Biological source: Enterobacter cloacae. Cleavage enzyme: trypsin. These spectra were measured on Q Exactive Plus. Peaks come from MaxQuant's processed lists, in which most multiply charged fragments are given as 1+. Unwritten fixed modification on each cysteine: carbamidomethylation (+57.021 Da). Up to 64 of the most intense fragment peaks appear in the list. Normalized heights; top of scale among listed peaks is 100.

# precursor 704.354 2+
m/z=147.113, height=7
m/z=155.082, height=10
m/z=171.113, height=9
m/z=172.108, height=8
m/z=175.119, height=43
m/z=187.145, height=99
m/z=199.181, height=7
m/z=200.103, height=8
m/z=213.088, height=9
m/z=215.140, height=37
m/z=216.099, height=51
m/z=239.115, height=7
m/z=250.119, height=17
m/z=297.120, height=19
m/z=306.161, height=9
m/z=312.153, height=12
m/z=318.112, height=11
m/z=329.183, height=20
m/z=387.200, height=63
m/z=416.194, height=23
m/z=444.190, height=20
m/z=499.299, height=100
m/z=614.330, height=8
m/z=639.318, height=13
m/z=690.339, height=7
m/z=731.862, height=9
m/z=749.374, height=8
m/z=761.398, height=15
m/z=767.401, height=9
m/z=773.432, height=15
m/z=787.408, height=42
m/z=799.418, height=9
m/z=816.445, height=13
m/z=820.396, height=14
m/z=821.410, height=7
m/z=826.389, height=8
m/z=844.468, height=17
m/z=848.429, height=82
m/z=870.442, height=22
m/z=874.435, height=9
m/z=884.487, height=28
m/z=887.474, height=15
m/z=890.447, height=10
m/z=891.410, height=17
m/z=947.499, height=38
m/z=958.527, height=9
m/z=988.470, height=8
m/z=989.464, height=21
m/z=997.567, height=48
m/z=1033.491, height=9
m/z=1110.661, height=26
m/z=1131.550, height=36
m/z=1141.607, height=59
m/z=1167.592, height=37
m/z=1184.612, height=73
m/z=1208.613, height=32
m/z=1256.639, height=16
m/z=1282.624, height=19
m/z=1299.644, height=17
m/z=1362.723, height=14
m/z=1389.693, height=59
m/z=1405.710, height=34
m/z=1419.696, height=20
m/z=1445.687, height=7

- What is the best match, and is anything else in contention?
  - QAGGFVSFDPNIR, very high

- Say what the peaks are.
  499.299 = y4; 848.429 = y7; 175.119 = y1; 947.499 = y8; 1208.613 = y11; 444.190 = b5-NH3; 297.120 = b4-NH3; 891.410 = b9-H2O; 761.398 = y6; 172.108 = a2; 200.103 = b2; 614.330 = y5; 239.115 = b3-H2O

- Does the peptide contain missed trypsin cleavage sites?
  No missed sites.